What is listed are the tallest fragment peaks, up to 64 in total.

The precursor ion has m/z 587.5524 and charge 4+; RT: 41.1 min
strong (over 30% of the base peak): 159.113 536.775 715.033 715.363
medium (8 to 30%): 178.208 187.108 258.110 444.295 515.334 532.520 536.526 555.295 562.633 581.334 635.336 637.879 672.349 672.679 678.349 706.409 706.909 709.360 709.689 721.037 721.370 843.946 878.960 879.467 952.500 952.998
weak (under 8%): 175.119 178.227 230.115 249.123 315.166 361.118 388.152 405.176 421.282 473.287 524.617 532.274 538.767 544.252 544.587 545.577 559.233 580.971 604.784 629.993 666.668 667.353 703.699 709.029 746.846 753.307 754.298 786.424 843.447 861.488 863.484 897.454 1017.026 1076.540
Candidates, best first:
#1 SVQEFANC(+57.02)HLARAPNHAVVAR - secure, 99%
Modified residues: carbamidomethylation on C8 | Elemental formula: C100H159N35O29S | Mass error: +1.8 ppm | Bond coverage: 13 of 20 | Neutral mass: 2346.180 Da
Matched peaks:
a2: 159.113
y17³⁺: 635.336
y18³⁺: 678.349
b2: 187.108
y19³⁺ 13C: 721.370
y17²⁺ 13C: 952.998
y16²⁺ 13C: 879.467
y19³⁺: 721.037
y4: 444.295
y15³⁺: 562.633
y12²⁺: 637.879
y16²⁺: 878.960
y13²⁺ 13C: 706.909
y17²⁺: 952.500
y15²⁺ 13C: 843.946
y11²⁺: 581.334
y5: 515.334
internal-QE: 258.110
y13²⁺: 706.409
y1: 175.119
y15²⁺: 843.447
y14²⁺: 786.424
y8: 863.484
y18²⁺: 1017.026
y14³⁺: 524.617
internal-QE-CO: 230.115
b3: 315.166
internal-QEF: 405.176

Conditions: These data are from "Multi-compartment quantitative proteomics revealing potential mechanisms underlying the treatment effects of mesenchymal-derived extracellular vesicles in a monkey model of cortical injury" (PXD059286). The specimen is from Macaca mulatta. Conditions of this sample: material: depleted plasma; health: cortical injury of primary motor cortex; time: 14 days after injury (before second infusion). Proteins were proteolysed with trypsin. Instrument used: Orbitrap Fusion Lumos. Fragmentation used: HCD.